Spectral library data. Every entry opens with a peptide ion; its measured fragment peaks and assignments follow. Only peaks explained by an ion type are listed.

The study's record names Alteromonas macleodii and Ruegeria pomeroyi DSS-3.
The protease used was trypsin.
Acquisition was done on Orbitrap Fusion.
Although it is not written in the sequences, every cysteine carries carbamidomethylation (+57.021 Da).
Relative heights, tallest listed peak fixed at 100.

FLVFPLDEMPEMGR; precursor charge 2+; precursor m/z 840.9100
175.119 5 y1+
183.149 9 PL-CO internal
199.107 7 PE-CO internal
211.144 6 PL internal
217.133 5 FP-CO internal
219.149 6 VF-CO internal
227.102 22 PE internal
232.140 3 y2+
233.165 45 a2+
245.076 3 DE internal
245.128 5 FP internal
247.144 4 VF internal
261.159 95 b2+
326.171 12 PLD internal
358.141 6 EMP internal
360.228 33 b3+
455.213 6 PLDE internal
572.244 3 y5-NH3+
586.251 4 PLDEM internal
587.764 18 y10++
589.275 23 y5+
661.298 7 y11++
720.315 13 y6+
849.357 22 y7+
964.382 22 y8+
1077.468 15 y9+
1174.522 100 y10+
1321.590 27 y11+
1420.661 10 y12+
Certainty: secure, 99%

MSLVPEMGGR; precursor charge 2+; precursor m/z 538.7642
158.092 4 y1-NH3+
173.128 2 SL-CO internal
175.119 9 y1+
183.113 3 SL-H2O internal
185.165 9 LV-CO internal
191.085 7 a2+
199.107 4 PE-CO internal
201.069 15 b2-H2O+
201.123 6 SL internal
213.160 4 LV internal
219.080 14 b2+
227.102 8 PE internal
272.135 2 y3-NH3+
289.161 3 y3+
300.192 2 SLV internal
314.153 49 b3-H2O+
323.652 9 y6++
332.164 19 b3+
358.142 2 PEM internal
403.176 3 y4-NH3+
403.237 4 a4+
420.202 16 y4+
431.236 2 b4+
549.244 4 y5+
629.271 5 y6-NH3+
646.296 100 y6+
745.367 9 y7+
945.481 7 y9+
Certainty: secure, 99%